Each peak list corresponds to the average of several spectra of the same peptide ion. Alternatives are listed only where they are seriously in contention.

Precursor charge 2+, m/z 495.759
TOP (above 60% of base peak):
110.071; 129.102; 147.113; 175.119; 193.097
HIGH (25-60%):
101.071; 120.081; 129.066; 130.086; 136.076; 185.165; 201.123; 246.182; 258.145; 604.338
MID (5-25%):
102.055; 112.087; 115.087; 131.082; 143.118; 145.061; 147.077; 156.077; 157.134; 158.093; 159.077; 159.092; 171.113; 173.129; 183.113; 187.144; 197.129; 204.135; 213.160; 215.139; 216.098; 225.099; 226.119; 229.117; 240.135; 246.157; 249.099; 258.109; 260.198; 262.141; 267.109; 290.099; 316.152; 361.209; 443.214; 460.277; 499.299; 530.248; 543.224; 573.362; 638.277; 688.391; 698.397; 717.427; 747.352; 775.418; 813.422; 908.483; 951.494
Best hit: AGSSDIVDVK
Confidence in the match: 99%
Modifications: none | Explained intensity: 33% | Protein match: 23S rRNA (uracil(1939)-C(5))-methyltransferase RlmD (rlmD, P55135) | Residues: 151-160 | Order not shown by the fragments: A1-G2
Marked peaks: a2 = 101.07 | b2 = 129.07 | y1-H2O = 129.10 | y1-NH3 = 130.09 | y1 = 147.11 | b3 = 216.10 | y2 = 246.18 | internal SSD = 290.10 | internal SDI = 316.15 | y3 = 361.21 | internal DIVD = 443.21 | y4 = 460.28 | y5 = 573.36 | y6 = 688.39 | y7 = 775.42

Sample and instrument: organism=Escherichia coli. Fragmentation method: HCD.